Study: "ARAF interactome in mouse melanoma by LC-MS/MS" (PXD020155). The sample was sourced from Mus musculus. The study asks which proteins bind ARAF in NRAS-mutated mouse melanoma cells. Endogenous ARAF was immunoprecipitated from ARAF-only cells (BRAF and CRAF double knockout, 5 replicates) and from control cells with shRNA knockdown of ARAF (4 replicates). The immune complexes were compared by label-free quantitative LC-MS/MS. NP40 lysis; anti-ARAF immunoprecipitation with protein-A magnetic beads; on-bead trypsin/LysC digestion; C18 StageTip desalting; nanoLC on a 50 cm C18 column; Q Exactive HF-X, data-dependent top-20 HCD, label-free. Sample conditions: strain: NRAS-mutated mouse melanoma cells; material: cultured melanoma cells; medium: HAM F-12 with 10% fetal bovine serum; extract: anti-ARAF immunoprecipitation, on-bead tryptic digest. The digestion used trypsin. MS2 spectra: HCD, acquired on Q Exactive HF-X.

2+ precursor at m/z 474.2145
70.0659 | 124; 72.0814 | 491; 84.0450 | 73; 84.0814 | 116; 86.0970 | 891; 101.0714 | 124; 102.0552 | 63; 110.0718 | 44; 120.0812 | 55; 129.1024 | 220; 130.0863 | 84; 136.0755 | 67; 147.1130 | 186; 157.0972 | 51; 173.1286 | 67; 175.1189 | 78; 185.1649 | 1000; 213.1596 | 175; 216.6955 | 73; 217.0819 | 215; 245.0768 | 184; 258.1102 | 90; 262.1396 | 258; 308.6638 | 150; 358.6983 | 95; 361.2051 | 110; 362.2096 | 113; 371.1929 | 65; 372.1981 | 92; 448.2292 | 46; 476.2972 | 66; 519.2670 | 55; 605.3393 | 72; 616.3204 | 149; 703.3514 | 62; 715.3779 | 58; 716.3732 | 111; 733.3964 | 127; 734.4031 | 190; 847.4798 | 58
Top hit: DESPASWR
Confidence in the match: 0.99
Modified residues: none
Molecular formula: C40H58N12O15
Monoisotopic mass: 946.4145 Da
Explained intensity: 19%
Fragment matches:
ion	m/z
imm P	70.0659
imm E-H2O	84.0450
imm E	102.0552
y1	175.1189
a2	217.0819
b2	245.0768
y5++	308.6638
y3	448.2292
y4	519.2670
y5	616.3204
y6	703.3514